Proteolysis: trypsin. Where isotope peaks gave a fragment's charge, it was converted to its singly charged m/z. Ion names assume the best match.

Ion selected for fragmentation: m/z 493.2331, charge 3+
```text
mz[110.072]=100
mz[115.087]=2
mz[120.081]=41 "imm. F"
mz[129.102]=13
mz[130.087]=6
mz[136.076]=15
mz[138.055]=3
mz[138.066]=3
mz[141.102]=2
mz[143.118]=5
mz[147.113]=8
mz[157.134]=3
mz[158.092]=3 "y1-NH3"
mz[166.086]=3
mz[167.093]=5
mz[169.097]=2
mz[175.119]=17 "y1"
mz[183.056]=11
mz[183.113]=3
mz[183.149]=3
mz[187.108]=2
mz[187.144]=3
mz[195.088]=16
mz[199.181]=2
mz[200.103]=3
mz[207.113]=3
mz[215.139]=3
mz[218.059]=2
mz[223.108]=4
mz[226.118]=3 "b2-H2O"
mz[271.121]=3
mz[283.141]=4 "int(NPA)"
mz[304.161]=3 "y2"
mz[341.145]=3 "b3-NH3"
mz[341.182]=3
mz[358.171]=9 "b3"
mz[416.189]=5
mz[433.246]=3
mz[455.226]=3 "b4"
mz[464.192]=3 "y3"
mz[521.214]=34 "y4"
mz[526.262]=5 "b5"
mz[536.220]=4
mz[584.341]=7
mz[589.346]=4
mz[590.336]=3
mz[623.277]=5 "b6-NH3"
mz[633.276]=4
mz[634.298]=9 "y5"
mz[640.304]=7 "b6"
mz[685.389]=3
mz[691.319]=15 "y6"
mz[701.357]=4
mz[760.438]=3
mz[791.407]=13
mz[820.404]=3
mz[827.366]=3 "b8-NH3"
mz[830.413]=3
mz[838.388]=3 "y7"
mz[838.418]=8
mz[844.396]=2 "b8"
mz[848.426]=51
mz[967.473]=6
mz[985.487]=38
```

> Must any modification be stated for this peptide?
Yes. The peptide carries the following: carbamidomethylation on C11.

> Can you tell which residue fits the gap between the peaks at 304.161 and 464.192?
The gap is 160.031, which matches cysteine (C) with carbamidomethylation, residue mass 160.031.

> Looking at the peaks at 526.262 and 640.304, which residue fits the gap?
That is a gap of 114.042, so it matches asparagine (N) (residue mass 114.043).

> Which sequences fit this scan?
  KDNPANFGIGC[Carbamidomethyl]ER 0.99